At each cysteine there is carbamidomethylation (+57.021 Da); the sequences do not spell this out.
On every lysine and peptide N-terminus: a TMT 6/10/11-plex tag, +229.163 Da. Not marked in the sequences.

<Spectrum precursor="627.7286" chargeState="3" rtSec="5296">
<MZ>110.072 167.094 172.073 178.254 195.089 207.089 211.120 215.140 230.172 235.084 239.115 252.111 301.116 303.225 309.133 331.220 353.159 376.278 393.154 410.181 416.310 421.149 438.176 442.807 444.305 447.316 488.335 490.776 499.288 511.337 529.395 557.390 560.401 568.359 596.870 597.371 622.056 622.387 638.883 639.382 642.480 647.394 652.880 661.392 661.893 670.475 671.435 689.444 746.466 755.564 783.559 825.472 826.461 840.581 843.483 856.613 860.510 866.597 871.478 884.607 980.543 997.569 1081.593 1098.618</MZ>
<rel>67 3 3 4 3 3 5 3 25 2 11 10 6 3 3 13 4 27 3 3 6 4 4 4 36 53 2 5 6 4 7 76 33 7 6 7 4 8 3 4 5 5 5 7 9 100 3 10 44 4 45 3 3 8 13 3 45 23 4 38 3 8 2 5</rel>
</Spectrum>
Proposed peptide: TIILITHNGEIAK (low, 50%) or TIIIITHNGEIAK (low, 50%)
Assignments (top candidate): 110.072 -> Imm-H | 172.073 -> int. NG | 211.120 -> int. TH-CO | 215.140 -> int. IT | 230.172 -> whole tag | 239.115 -> int. TH | 252.111 -> int. HN | 301.116 -> int. NGE | 303.225 -> a1 | 309.133 -> int. HNG | 331.220 -> b1 | 353.159 -> int. THN | 376.278 -> y1 | 410.181 -> int. THNG | 416.310 -> a2 | 438.176 -> int. HNGE | 444.305 -> b2 | 447.316 -> y2 | 490.776 -> y7-NH3++ | 499.288 -> y7++ | 511.337 -> b7++ | 529.395 -> a3 | 557.390 -> b3 | 560.401 -> y3 | 568.359 -> b8++ | 596.870 -> b9++ | 597.371 -> b9++ 13C | 622.056 -> prec-NH3+++ | 622.387 -> prec-NH3+++ 13C | 642.480 -> a4 | 652.880 -> b10-NH3++ | 661.392 -> b10++ | 661.893 -> b10++ 13C | 670.475 -> b4 | 671.435 -> y4-H2O | 689.444 -> y4 | 746.466 -> y5 | 755.564 -> a5 | 783.559 -> b5 | 843.483 -> y6-NH3 | 856.613 -> a6 | 860.510 -> y6 | 866.597 -> b6-H2O | 884.607 -> b6 | 980.543 -> y7-NH3 | 997.569 -> y7 | 1081.593 -> y8-NH3 | 1098.618 -> y8

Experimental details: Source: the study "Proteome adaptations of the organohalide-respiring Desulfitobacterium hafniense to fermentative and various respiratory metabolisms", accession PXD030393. The origin of the sample is Desulfitobacterium hafniense DCB-2. Cell pellets sonicated, SDS-solubilised, FASP digestion with Lys-C/trypsin, TMT10plex labelling, pooled, OFF-Gel fractionation into 12 fractions; nano RP C18 LC on Orbitrap Fusion Lumos, top-speed DDA with HCD. Sample conditions: strain: DCB-2; material: cells; extract: OFF-Gel peptide fraction; fraction: 09. Proteolysis was carried out with trypsin. Note that the data were acquired on Orbitrap Fusion Lumos with HCD fragmentation.